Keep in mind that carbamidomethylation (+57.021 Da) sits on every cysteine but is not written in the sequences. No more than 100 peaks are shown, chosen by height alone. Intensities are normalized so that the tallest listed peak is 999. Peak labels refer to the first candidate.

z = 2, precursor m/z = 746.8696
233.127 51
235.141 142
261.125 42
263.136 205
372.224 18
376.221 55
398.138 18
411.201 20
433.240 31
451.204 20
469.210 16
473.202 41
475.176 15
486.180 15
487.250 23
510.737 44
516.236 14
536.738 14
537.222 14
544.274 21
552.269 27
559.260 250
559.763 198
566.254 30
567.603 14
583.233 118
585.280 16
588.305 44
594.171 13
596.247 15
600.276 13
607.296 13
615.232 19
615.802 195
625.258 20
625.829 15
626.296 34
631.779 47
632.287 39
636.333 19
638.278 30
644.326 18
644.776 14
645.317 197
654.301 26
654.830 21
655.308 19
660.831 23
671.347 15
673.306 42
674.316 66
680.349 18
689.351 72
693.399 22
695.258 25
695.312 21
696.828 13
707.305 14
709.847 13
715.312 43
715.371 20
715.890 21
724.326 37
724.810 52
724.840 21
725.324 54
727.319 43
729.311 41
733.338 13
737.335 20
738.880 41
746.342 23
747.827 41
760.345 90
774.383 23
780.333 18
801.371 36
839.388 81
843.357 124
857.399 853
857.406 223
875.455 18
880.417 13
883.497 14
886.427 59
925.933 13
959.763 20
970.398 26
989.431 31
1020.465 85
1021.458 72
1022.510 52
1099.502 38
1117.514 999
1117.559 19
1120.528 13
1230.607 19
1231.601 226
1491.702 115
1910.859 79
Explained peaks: y5 (588.305) | y6 +G (645.317) | y7 +D (760.345) | y8 +P (857.399) | y9 +Y (1020.465) | y9++ (510.737) | y10 +P (1117.514) | y10++ (559.260) | y11 +I (1230.607) | y11++ (615.802) | b2 +YV (263.136) | b3 +I (376.221) | b5 +PY (636.333) | y8-H2O (839.388) | y10-H2O (1099.502) | y11-NH3++ (607.296) | b6-H2O (715.371) | a2 (235.141) | int PY-CO (233.127) | int PY (261.125) | int PYPD (473.202) | int PDGPTD (583.233) | y10++ M+1 (559.763)
ID: YVIPYPDGPTDQK (99%)
PTMs: none | Mass error: +0.1 ppm | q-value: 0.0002 | Measured neutral mass: 1491.725 Da
Probably mixed in: EEFSLNVEGDPGAK, charge 2, m/z 746.35; its peaks: y4 (372.224) | y5 (487.250) | y6 (544.274) | y9 (886.427)

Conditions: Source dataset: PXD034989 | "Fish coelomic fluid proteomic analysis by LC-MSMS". Proteolysis was carried out with trypsin. The measurements were made on timsTOF Pro.